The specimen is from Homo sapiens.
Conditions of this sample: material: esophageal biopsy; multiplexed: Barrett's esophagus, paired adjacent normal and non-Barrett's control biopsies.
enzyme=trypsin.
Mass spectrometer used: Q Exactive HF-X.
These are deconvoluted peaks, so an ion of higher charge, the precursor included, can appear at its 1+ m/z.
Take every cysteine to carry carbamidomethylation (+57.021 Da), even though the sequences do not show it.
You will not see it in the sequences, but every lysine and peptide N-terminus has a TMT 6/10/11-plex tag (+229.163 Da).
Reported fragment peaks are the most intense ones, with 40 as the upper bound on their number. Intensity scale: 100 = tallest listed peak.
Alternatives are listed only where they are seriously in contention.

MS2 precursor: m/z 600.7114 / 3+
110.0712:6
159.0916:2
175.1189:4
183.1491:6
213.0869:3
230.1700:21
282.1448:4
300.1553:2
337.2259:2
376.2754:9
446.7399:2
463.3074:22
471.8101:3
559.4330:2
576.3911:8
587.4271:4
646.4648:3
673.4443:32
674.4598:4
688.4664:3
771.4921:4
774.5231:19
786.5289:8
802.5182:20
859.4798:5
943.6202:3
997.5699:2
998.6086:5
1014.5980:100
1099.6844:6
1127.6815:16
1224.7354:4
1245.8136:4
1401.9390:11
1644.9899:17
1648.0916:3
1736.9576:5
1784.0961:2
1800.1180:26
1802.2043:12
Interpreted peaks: [(1014.5980, "b5"), (673.4443, "y4"), (1800.1180, "p"), (463.3074, "y2"), (230.1700, "whole tag"), (802.5182, "b3"), (774.5231, "a3"), (1127.6815, "b6"), (376.2754, "y1"), (786.5289, "y5"), (576.3911, "y3"), (1099.6844, "a6"), (998.6086, "y7"), (674.4598, "b2"), (1224.7354, "b7"), (587.4271, "b1"), (213.0869, "int. PD"), (646.4648, "a2"), (559.4330, "a1"), (997.5699, "b5-NH3"), (337.2259, "y4++")]
ID: KSQPDLPISK (confidence 99%)
PTMs: only the fixed ones | Formula: C73[13C]12H145N16[15N]3O22 | Monoisotopic mass: 1799.1125 Da | Precursor error: -0.1 ppm | Share of listed intensity explained: 77% | Source protein: Lymphocyte-specific protein 1 (LSP1, P33241) | Protein's organism: Homo sapiens